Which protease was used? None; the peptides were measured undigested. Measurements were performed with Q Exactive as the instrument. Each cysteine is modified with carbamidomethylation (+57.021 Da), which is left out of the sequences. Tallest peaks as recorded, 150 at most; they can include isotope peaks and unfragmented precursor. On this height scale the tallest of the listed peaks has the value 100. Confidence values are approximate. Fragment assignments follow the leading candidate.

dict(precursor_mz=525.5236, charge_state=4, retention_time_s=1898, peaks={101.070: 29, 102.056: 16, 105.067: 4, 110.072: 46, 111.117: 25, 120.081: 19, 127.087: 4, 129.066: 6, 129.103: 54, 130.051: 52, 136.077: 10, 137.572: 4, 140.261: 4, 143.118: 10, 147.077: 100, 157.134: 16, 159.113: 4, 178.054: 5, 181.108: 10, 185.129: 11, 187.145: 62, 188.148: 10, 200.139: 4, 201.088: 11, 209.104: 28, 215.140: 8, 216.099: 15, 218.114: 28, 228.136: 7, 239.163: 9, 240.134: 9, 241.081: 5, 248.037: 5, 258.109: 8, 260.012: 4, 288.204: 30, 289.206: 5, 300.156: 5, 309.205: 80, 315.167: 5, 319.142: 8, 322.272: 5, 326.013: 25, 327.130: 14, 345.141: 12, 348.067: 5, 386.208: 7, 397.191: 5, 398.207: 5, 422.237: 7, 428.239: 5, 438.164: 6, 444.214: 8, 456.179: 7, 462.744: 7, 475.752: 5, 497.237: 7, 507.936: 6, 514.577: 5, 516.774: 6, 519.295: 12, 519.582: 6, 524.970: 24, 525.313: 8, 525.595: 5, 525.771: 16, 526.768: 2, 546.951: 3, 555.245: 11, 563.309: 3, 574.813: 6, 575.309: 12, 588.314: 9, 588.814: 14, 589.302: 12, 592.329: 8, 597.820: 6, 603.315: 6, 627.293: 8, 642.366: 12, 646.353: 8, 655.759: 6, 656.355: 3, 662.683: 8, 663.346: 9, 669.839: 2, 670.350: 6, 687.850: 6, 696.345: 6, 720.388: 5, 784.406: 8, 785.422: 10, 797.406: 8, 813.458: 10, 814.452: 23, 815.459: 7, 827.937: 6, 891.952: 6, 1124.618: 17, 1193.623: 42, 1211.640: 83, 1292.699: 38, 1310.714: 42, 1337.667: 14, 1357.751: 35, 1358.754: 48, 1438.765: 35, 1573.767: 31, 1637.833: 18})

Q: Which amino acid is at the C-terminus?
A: Q, glutamine.

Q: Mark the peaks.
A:
147.077 → y1
218.114 → y2
209.104 → b2
462.744 → b9(2+)
519.295 → b10(2+)
1124.618 → b11
1211.640 → b12
1310.714 → b13
1438.765 → b14
784.406 → b15(2+)
827.937 → b16(2+)
891.952 → b17(2+)
129.066 → y1-H2O
130.051 → y1-NH3
201.088 → y2-NH3
300.156 → y3-NH3
592.329 → b6-H2O
1193.623 → b12-H2O
597.820 → b12-NH3(2+)
1292.699 → b13-H2O
1637.833 → b16-NH3
181.108 → a2
315.167 → AKD internal
327.130 → QES-H2O internal
345.141 → QES internal
444.214 → SVQE internal
101.070 → imm(Q)
102.056 → imm(E)
110.072 → imm(H)

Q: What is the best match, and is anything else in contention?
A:
1) HATKTAKDALSSVQESQVAQ	high

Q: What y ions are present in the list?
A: y1 and y2.

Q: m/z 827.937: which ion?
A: Ion b16(2+) is the peak at m/z 827.937: the first 16 residues (HATKTAKDALSSVQES), charge 2+.